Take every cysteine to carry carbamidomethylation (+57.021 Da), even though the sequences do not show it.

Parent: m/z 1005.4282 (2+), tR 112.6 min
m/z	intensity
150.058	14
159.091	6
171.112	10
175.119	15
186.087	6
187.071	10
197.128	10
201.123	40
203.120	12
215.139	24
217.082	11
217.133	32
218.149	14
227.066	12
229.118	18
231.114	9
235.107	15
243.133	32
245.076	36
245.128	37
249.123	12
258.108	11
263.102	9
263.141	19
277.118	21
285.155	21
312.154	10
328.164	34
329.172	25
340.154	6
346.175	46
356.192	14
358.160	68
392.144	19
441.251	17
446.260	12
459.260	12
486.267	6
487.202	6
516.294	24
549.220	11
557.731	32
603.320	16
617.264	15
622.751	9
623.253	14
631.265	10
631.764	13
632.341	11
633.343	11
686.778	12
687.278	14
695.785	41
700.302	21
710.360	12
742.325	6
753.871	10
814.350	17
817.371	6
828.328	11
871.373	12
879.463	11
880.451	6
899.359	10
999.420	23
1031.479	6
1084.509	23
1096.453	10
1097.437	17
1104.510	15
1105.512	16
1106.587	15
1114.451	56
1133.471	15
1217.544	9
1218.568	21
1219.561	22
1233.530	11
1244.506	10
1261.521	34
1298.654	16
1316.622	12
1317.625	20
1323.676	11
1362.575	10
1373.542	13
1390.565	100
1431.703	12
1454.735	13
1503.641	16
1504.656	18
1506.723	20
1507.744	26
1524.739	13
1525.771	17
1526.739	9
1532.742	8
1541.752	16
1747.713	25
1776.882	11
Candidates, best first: {"AGESFAHNGQDFEIEDIM": "near certain"}
Modified residues: none
Precursor mass error: -2.7 ppm
Matched intensity: 38%
Bonds covered: 11 of 17
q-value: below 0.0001
Protein match: Transcription elongation factor (SPO3133, Q5LNS0)
Protein's organism: Ruegeria pomeroyi
Order taken from the database: A1-E3, S4-H7, E15-D16
Peaks accounted for:
  150.058 y1
  258.108 b3
  263.141 y2
  358.160 int IED
  392.144 int DFE
  487.202 int EIED
  549.220 b11-NH3²⁺
  557.731 b11²⁺
  622.751 b12-NH3²⁺
  631.265 b12²⁺
  631.764 b12²⁺ isotope
  686.778 b13-H2O²⁺
  687.278 b13-NH3²⁺
  695.785 b13²⁺
  700.302 b7
  814.350 b8
  871.373 b9
  999.420 b10
  1096.453 b11-H2O
  1097.437 b11-NH3
  1114.451 b11
  1233.530 a12
  1244.506 b12-NH3
  1261.521 b12
  1362.575 a13
  1373.542 b13-NH3
  1390.565 b13
  1503.641 b14
  1504.656 b14 isotope
  1747.713 b16

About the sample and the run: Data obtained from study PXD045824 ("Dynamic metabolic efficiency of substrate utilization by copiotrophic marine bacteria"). The study's record names Alteromonas macleodii and Ruegeria pomeroyi DSS-3. The protease used was trypsin. The spectra were recorded on Orbitrap Fusion.